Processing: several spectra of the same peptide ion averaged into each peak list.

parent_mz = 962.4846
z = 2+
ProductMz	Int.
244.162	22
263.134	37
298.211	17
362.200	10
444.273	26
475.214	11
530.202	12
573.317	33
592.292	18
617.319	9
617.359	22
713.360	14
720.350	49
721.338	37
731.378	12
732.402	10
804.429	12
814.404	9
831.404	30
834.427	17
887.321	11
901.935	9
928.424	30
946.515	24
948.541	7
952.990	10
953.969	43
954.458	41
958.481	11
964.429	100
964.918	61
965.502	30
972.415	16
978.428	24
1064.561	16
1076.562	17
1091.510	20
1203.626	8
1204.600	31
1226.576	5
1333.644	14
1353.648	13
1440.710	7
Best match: VYVTEEQELIM[+15.9949]EPSLK (prob. 99%)
PTMs: oxidation on M11; Chemical formula: C85H138N18O30S; Monoisotopic mass: 1922.9547 Da; Explained intensity: 47%
Marked peaks: 263.134: b2; 362.200: b3; 444.273: y4; 573.317: y5; 592.292: b5; 720.350: y6; 721.338: b6; 831.404: y14++; 946.515: y8; 953.969: precursor-NH3++; 954.458: precursor-NH3++ isotope; 978.428: b8; 1091.510: b9; 1203.626: y10; 1204.600: b10; 1333.644: b11-H2O

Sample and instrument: This one is from Zea mays. Fragmented by CID.